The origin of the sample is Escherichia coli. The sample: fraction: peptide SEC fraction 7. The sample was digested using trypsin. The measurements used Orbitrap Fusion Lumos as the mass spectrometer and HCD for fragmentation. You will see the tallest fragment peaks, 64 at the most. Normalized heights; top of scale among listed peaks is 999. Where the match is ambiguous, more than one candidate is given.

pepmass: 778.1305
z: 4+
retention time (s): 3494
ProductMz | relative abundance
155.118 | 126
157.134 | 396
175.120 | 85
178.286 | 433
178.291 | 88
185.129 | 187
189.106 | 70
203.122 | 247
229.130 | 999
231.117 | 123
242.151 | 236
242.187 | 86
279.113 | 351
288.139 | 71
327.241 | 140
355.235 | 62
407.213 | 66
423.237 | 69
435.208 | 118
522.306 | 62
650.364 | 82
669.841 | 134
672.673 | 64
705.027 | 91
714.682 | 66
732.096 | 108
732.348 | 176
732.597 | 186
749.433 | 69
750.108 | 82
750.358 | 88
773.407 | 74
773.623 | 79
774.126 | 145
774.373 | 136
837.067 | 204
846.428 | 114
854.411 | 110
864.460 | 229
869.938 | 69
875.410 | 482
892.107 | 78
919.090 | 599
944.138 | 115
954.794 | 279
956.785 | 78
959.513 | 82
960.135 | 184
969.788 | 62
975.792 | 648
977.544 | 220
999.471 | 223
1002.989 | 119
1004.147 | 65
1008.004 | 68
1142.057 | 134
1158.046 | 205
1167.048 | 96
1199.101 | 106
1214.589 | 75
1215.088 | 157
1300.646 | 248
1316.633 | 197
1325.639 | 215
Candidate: LAGLMDGYFHHEASIEGGQHLNVNVMNR
Certainty: 90%
Chemical formula: C134H205N41O41S2; Calculated monoisotopic mass: 3108.4658 Da; Precursor mass error: +8.7 ppm; Share of listed intensity explained: 40%; Bonds covered: 13 of 27; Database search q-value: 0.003; Protein's organism: Escherichia coli; Specificity: one end was not made by the enzyme; Residues whose order the peaks leave open: G7-F9, H11-E12, A13-E16, G17-H20, N22-N27
Fragment assignments: 175.120 = y1, 846.428 = y7, 959.513 = y8, 669.841 = y12^2, 869.938 = y16^2, 1002.989 = y18^2, 714.682 = y19^3, 837.067 = y22^3, 875.410 = y23^3, 919.090 = y24^3, 956.785 = y25^3, 975.792 = y26^3, 732.096 = y26^4, 999.471 = y27^3, 185.129 = b2, 242.151 = b3, 355.235 = b4, 157.134 = a2, 327.241 = a4, 773.623 = p-H2O^4, 732.348 = y26^4 isotope, 732.597 = y26^4 2nd isotope